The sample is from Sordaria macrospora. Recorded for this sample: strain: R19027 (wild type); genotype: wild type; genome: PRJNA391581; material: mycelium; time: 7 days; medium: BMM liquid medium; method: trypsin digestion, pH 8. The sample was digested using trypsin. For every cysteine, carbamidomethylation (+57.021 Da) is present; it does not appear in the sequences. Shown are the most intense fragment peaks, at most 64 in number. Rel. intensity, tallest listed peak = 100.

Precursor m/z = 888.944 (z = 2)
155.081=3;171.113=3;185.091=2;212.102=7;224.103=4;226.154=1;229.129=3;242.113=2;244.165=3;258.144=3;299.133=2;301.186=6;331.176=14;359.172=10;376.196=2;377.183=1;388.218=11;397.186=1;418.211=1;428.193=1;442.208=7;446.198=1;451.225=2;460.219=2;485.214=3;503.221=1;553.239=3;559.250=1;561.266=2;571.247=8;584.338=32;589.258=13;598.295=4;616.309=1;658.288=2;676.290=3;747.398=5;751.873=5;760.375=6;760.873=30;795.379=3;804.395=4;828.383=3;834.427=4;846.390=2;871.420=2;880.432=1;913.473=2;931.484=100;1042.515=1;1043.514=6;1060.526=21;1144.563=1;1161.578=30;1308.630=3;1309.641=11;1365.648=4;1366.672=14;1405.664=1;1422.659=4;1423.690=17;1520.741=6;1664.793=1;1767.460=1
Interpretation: IGSPGGFTEPSYPVSGPK - firm, 99%
Mods: none
Calculated monoisotopic mass: 1775.8730 Da
Backbone bonds with an ion: 13 of 17
Protein match: Glutamate--cysteine ligase (SMACR_03225, A0A8S8ZUE6)
Species: Sordaria macrospora
Neutral mass: 1775.873 Da
Residues whose order the peaks leave open: I1-G2, P4-G5, P13-V14, P17-K18
Marked peaks:
y2	244.165
y3	301.186
y4	388.218
y6	584.338
y7	747.398
y8	834.427
y9	931.484
y10	1060.526
y11	1161.578
y12	1308.630
y13	1365.648
y15 2+	760.375
b2	171.113
b3	258.144
b7	616.309
b9	846.390
y2-H2O	226.154
y9-H2O	913.473
y10-H2O	1042.515
y10-NH3	1043.514
y11-NH3	1144.563
y14-NH3	1405.664
y15-NH3 2+	751.873
y16-NH3 2+	795.379
b6-H2O	451.225
b7-H2O	598.295
b9-H2O	828.383
precursor-NH3 2+	880.432
PG internal	155.081
SP internal	185.091
PGG internal	212.102
GSP-H2O internal	224.103
GSP internal	242.113
GSPG internal	299.133
PGGF internal	359.172
PGGFT internal	460.219
PGGFTE internal	589.258